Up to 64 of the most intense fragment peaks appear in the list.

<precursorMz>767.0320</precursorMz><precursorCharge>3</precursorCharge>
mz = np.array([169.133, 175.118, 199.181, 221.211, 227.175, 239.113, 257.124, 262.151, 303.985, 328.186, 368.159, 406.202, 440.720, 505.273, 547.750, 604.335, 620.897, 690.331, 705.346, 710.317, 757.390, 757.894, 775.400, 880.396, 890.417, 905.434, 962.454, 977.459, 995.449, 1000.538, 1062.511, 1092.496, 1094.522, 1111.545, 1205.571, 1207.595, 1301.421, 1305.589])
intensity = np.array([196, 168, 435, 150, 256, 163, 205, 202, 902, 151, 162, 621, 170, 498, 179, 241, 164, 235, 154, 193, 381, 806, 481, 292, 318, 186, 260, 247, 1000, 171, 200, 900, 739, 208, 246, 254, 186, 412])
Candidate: HNELSEGIDVLDSDGNVVGSSR 99%
Mods: none
Formula: C93H151N29O39
Theoretical neutral mass: 2298.0724 Da
Cleavages seen: 13 of 21
Stretches of unproven order: H1-E6, G7-I8, G15-N16, G19-S20
Peak identities: 175.118 y1 +R | 262.151 y2 +S | 406.202 y4 +GS | 505.273 y5 +V | 604.335 y6 +V | 775.400 y8 +GN | 890.417 y9 +D | 977.459 y10 +S | 1092.496 y11 +D | 1205.571 y12 +L | 710.317 b6 | 440.720 b8^2 +GI | 995.449 b9 +D | 1094.522 b10 +V | 547.750 b10^2 | 1207.595 b11 +L | 757.390 y8-H2O | 239.113 b4-NH3^2 | 1305.589 b12-NH3 | 328.186 int IDV

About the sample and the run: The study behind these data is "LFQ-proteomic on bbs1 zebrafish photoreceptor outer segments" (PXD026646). Source species: Danio rerio. Study of the role of Bbs1/BBSome in zebrafish photoreceptor outer segment protein composition. Outer segments were mechanically isolated and sucrose-gradient enriched from adult (5 month) zygotic bbs1 mutants and wild-type sibling controls (4 pooled samples each) and analysed by label-free quantitative proteomics. Sample conditions: material: photoreceptor outer segments (retina); genotype: bbs1 knockout; time: adult, 5 months; extract: sucrose gradient enriched outer segments. The peptides come from proteins digested with trypsin. Instrument and fragmentation method: Q Exactive HF, HCD.